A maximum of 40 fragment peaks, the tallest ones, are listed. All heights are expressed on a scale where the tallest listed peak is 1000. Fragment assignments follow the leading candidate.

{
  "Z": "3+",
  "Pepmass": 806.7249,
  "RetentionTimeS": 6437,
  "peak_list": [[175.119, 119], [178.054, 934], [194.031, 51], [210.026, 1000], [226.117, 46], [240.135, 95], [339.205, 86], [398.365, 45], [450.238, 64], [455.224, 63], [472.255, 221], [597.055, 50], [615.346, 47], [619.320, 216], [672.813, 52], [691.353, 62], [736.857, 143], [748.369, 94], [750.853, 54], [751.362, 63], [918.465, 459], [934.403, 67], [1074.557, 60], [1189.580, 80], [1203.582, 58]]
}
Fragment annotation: y1 = 175.119, y4 = 472.255, y5 = 619.320, y6 = 748.369, y8 = 918.465, y10 = 1074.557, y11 = 1189.580, b2 = 240.135, b3 = 339.205, b12++ = 672.813, b14++ = 750.853, y4-NH3 = 455.224
Potential peptides:
  [-17.0265]-QKVSEKTANMEDGVLGEFPAER (probable)
Modified residues: cyclisation to pyroglutamate on the N-terminus
Molecular formula: C103H164N28O37S
Calculated monoisotopic mass: 2417.1533 Da
Mass error: -0.2 ppm
Intensity explained: 38%
Backbone bonds with an ion: 9 of 21
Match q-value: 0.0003
Measured neutral mass: 2417.153 Da
Residues the ladder does not order: Q1-K2, S4-E11, G13-V14, L15-G16, P19-E21

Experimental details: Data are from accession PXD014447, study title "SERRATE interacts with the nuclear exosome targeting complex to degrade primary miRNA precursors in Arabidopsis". The sample material stems from Arabidopsis thaliana. Co-immunoprecipitation with tagged NEXT complex subunits (ZCCHC8A, ZCCHC8B, RBM7) and SERRATE from Arabidopsis flowers was used to identify interaction partners, compared with control IPs in wild-type Col-0. The study tests whether SERRATE recruits the nuclear exosome targeting complex to degrade primary miRNA precursors. Proteolysis: trypsin. MS/MS acquired on Q Exactive.